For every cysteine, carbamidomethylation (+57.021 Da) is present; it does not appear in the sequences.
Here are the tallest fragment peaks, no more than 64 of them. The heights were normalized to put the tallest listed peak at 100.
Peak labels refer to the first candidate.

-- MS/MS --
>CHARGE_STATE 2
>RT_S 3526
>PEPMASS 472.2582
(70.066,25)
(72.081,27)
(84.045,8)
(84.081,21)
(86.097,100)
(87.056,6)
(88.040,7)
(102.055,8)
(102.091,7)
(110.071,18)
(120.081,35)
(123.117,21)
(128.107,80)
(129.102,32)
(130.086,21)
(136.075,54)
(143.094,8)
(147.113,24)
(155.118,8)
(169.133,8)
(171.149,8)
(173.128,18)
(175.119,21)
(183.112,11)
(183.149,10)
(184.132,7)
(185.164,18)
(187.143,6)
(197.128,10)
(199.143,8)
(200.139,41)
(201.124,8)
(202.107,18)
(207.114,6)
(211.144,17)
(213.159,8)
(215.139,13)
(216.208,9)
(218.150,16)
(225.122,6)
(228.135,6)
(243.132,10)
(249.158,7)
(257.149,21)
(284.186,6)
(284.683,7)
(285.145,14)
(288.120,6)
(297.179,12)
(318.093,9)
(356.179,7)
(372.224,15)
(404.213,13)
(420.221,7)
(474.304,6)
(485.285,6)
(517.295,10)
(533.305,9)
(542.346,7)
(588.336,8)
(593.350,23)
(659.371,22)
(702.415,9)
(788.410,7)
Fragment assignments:
* 86.097 = imm L/I
* 128.107 = a1
* 200.139 = y2-18
* 129.102 = y1-18
* 147.113 = y1
* 659.371 = y7
* 84.081 = imm K-17
* 257.149 = a2
* 130.086 = y1-17
* 218.150 = y2
* 285.145 = b2
* 404.213 = y4
* 517.295 = y5
* 102.055 = imm E
* 201.124 = y2-17
* 84.045 = imm E-18
* 588.336 = y6
* 356.179 = b3
* 788.410 = y8
Best match: (+42.01)-LEAALGEAK (0.90)
Modified residues: acetylation on the N-terminus | Chemical formula: C41H70N10O15 | Calculated monoisotopic mass: 942.5022 Da | Backbone bonds with an ion: 7 of 8 | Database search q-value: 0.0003 | Source protein: Prelamin-A/C (Lmna, P48678) | Order not shown by the fragments: G6-E7

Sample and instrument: The sample was prepared from Mus musculus. Sample details: strain: C57BL/6; material: jejunum enterocytes. Enzyme used for proteolysis: trypsin. Fragmented using HCD.